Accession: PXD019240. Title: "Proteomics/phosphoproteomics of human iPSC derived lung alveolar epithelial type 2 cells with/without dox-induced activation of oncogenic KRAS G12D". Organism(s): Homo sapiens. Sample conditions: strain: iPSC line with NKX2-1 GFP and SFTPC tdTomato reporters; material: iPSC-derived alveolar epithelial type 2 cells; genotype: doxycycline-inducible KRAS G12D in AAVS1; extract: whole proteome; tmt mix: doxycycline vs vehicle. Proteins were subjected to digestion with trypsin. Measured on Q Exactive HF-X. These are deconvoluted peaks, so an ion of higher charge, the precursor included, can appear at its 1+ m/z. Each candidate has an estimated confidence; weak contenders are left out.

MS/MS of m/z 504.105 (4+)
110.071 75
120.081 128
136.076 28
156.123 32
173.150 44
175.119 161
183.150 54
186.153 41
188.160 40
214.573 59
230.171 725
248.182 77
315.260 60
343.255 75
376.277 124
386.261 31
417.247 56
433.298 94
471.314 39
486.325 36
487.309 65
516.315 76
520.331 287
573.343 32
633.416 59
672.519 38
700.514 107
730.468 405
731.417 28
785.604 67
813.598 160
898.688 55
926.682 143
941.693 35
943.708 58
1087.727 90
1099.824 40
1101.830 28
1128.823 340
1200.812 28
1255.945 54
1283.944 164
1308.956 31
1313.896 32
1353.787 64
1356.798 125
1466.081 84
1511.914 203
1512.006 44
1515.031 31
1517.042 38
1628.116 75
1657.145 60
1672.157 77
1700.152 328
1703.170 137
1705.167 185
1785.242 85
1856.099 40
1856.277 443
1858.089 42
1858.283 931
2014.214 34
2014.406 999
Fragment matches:
y1 +K[+229.1629]: 376.28
y2 +G: 433.30
y3 +S: 520.33
y4 +I: 633.42
y5 +P: 730.47
y6 +K[+229.1629]: 1087.73
y7 +L: 1200.81
y8 +L: 1313.90
b1 +[+229.1629]-I: 343.26
b2 +K[+229.1629]: 700.51
b3 +L: 813.60
b4 +L: 926.68
b5 +K[+229.1629]: 1283.94
a1: 315.26
a2: 672.52
a3: 785.60
a4: 898.69
a5: 1255.95
K[+229.1629]LLK[+229.1629] internal: 941.69
tag ion: 230.17
Interpretation: [+229.1629]-IK[+229.1629]LLK[+229.1629]PISGK[+229.1629]
P(correct): 99%
Alternative assignments: none in contention
Source protein: Histone-lysine N-methyltransferase NSD2 (NSD2, O96028)
Location: 308-317